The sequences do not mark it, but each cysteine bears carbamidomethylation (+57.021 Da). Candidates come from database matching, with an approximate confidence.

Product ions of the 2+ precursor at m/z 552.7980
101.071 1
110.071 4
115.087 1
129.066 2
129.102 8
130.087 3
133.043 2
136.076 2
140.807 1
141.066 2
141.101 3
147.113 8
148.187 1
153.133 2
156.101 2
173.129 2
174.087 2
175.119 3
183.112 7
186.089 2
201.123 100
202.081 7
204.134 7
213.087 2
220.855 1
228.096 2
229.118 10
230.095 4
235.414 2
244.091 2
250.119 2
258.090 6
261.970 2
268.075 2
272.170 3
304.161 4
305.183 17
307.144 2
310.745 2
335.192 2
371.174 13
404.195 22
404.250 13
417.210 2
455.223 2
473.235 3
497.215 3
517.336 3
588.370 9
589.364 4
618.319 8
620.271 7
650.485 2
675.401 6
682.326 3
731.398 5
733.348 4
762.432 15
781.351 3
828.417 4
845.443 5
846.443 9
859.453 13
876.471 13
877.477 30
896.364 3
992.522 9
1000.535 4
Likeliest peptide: DINSSAIVTGK (prob. 0.99)
Chemical formula: C46H81N13O18
Theoretical neutral mass: 1103.5823 Da
Mass error: -0.7 ppm
Intensity explained: 51%
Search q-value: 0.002
Protein: Glutamate dehydrogenase (bb8, Q9VCN3)
Precursor neutral mass: 1103.581 Da
Order taken from the database: D1-I2
Peaks accounted for: a_2 (201.123); y_3 (305.183); y_8 (762.432); y_4 (404.250); y_9-NH3 (859.453); y_9 (876.471); b_2 (229.118); y_6 (588.370); y_1 (147.113); y_1-H2O (129.102); y_2 (204.134); int(NS) (202.081); y_7 (675.401); y_5 (517.336); y_1-NH3 (130.087); int(NS-CO) (174.087)

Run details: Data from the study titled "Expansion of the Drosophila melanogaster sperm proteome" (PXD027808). The analysed material came from Drosophila melanogaster. Sample conditions: strain: w1118; material: sperm from seminal vesicles; time: 7 days old; medium: cornmeal medium. Proteins were digested with trypsin. The spectra were recorded on Q Exactive.